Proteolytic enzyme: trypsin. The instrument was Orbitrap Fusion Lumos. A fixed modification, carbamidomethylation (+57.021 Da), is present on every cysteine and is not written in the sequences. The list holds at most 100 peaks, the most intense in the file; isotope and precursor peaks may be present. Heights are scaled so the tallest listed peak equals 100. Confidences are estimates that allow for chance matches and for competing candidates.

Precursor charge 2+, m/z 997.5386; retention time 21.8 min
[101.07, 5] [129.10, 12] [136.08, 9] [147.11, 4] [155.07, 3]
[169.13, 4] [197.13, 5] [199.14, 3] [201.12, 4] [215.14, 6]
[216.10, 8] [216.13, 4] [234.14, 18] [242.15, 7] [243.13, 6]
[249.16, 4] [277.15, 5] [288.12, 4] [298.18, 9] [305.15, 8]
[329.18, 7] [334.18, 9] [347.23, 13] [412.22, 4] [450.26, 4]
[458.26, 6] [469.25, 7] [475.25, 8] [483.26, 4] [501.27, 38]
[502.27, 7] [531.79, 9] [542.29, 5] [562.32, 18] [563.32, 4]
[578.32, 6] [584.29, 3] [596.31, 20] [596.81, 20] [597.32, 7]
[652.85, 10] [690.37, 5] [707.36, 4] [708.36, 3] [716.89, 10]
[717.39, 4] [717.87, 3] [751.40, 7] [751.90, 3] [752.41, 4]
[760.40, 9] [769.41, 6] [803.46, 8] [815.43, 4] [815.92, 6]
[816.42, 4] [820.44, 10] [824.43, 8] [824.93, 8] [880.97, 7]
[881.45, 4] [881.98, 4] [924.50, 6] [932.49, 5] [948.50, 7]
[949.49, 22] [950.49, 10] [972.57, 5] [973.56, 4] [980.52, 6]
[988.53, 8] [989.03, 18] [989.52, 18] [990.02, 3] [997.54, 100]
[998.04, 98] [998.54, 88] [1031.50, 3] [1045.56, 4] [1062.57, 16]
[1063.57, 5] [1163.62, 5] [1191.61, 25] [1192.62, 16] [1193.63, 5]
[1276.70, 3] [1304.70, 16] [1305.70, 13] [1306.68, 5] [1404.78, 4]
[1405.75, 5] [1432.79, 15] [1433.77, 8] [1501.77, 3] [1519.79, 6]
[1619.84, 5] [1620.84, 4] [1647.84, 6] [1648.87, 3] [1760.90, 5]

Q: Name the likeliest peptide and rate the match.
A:
#1 RHGVQELEIELQSQLSK	99%

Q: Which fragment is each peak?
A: 147.11: y1, 234.14: y2, 347.23: y3, 562.32: y5, 690.37: y6, 803.46: y7, 932.49: y8, 450.26: b4, 578.32: b5, 707.36: b6, 820.44: b7, 949.49: b8, 475.25: b8++, 1062.57: b9, 531.79: b9++, 1191.61: b10, 596.31: b10++, 1304.70: b11, 652.85: b11++, 716.89: b12++, 1519.79: b13, 760.40: b13++, 1647.84: b14, 824.43: b14++, 1760.90: b15, 880.97: b15++, 924.50: b16++, 129.10: y1-H2O, 216.13: y2-H2O, 458.26: y4-NH3, 1501.77: b13-H2O, 751.40: b13-H2O++, 815.43: b14-H2O++, 815.92: b14-NH3++, 1163.62: a10, 1276.70: a11, 1619.84: a14, 988.53: p-H2O++, 989.03: p-NH3++, 997.54: p++, 201.12: int LS, 215.14: int EL-CO, 216.10: int QS, 242.15: int LQ, 243.13: int EL, 329.18: int LQS, 101.07: imm. Q, 563.32: y5 iso1, 596.81: b10++ iso1, 708.36: b6 iso1, 717.39: b12++ iso1, 751.90: b13-H2O++ iso1, 816.42: b14-NH3++ iso1, 824.93: b14++ iso1, 950.49: b8 iso1, 989.52: p-NH3++ iso1, 990.02: p-NH3++ iso2, 998.04: p++ iso1, 998.54: p++ iso2, 1063.57: b9 iso1, 1192.62: b10 iso1, 1193.63: b10 iso2, 1305.70: b11 iso1, 1620.84: a14 iso1